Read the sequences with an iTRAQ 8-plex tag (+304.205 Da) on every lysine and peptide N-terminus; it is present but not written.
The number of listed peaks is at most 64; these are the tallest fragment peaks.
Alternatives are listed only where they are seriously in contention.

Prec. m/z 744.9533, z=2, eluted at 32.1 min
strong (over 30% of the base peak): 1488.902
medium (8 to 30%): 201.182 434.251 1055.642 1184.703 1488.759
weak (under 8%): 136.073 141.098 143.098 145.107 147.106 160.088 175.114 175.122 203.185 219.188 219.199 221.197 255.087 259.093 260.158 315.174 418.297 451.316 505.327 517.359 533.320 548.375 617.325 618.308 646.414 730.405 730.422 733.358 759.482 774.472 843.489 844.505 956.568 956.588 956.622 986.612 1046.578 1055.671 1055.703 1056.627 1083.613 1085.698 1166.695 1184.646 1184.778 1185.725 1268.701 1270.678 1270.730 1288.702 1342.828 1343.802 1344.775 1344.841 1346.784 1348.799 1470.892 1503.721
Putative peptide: EVLLLNVGTAR
Assignment confidence: secure
Other possibilities: none
Modifications: only the fixed ones
Molecular formula: C59[13C]7H117N18[15N]O19
Theoretical neutral mass: 1487.8978 Da
Mass error: -3.9 ppm
Bond coverage: 7 of 10
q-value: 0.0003
Source protein: Translation initiation factor 2 subunit gamma (eif2g, A0A097QT38)
Residues: 351-361
Taxon: Thermococcus eurythermalis
Precursor neutral mass: 1487.892 Da
Residues the ladder does not order: G8-R11
Fragment matches: 434.251 = b(1); 505.327 = a(2); 533.320 = b(2); 617.325 = y(6); 646.414 = b(3); 730.422 = y(7); 759.482 = b(4); 843.489 = y(8); 956.588 = y(9); 986.612 = b(6); 1055.671 = y(10); 1085.698 = b(7); 1488.902 = precursor

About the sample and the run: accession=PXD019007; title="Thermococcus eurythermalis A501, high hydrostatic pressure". The origin of the sample is Thermococcus eurythermalis. The sample: strain: A501; material: cells; medium: Thermococcales rich medium; genome: CP008887-CP008888. Proteins were subjected to digestion with trypsin. The spectra were recorded on TripleTOF 5600.